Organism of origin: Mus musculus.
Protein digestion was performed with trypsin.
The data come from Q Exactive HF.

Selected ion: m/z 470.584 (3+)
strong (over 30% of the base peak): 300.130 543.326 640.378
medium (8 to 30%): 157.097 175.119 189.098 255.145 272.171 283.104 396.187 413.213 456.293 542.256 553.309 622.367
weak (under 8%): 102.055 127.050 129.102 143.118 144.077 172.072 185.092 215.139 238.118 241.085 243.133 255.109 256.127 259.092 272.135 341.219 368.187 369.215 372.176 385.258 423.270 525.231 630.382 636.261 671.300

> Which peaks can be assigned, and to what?
102.055 (Imm-E) | 144.077 (a(1)) | 157.097 (int PS-CO) | 172.072 (b(1)) | 175.119 (y(1)) | 185.092 (int PS) | 215.139 (int LE-CO) | 238.118 (int PSA-H2O) | 243.133 (int LE) | 255.145 (y(2)-NH3) | 256.127 (int PSA) | 259.092 (int EE) | 272.135 (a(2)) | 272.171 (y(2)) | 283.104 (b(2)-NH3) | 300.130 (b(2)) | 369.215 (int PSAL) | 372.176 (int LEE) | 385.258 (y(3)) | 396.187 (b(3)-NH3) | 413.213 (b(3)) | 456.293 (y(4)) | 525.231 (b(4)-NH3) | 542.256 (b(4)) | 543.326 (y(5)) | 622.367 (y(6)-H2O) | 640.378 (y(6)) | 671.300 (b(5))

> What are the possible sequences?
[Carbamidomethyl]-NQLEEVPSALPR, probability 0.85

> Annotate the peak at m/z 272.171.
m/z 272.171 is due to y(2), that is, the last 2 residues (PR), charge 1+.

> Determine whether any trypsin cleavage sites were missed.
No missed sites.